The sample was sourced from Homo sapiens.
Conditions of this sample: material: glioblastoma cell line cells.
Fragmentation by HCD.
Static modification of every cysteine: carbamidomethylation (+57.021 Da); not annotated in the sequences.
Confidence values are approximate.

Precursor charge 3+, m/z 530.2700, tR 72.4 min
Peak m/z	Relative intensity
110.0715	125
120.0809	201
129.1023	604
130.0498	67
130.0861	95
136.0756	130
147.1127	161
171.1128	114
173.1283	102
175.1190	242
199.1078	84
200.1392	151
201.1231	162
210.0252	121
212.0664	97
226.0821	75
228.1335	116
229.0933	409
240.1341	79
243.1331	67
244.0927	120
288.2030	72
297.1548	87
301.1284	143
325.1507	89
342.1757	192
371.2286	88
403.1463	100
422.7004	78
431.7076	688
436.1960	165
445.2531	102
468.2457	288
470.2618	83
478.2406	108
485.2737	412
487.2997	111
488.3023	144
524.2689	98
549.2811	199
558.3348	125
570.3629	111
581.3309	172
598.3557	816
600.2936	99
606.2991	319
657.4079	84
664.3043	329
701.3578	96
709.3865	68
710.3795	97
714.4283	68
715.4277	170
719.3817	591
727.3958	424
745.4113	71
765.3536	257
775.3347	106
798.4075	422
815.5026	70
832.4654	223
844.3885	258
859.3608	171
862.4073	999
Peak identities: {"175.1190": "y1 +R", "436.1960": "y3 +M(ox)N", "549.2811": "y4 +L", "664.3043": "y5 +D", "765.3536": "y6 +T", "862.4073": "y7 +P", "431.7076": "y7(2+)", "371.2286": "b3 +KEL", "485.2737": "b4 +N", "598.3557": "b5 +I", "727.3958": "b6 +E", "701.3578": "y6-64", "798.4075": "y7-64", "422.7004": "y7-18(2+)", "240.1341": "b2-18", "468.2457": "b4-17", "581.3309": "b5-17", "709.3865": "b6-18", "570.3629": "a5", "524.2689": "p-18(3+)", "171.1128": "PT-28 internal", "199.1078": "PT internal", "200.1392": "LN-28 internal", "228.1335": "LN internal", "243.1331": "EL internal", "470.2618": "ELNI internal"}
Potential peptides:
#1 KELNIEPTDLM(ox)NR [0.99]
Formula: C66H113N19O24S
Calculated monoisotopic mass: 1587.7927 Da
Mass error: -2.8 ppm
Matched intensity: 52%
Bonds covered: 9 of 12
From protein: cGMP-specific 3',5'-cyclic phosphodiesterase (PDE5A, O76074)
Protein positions: 795-807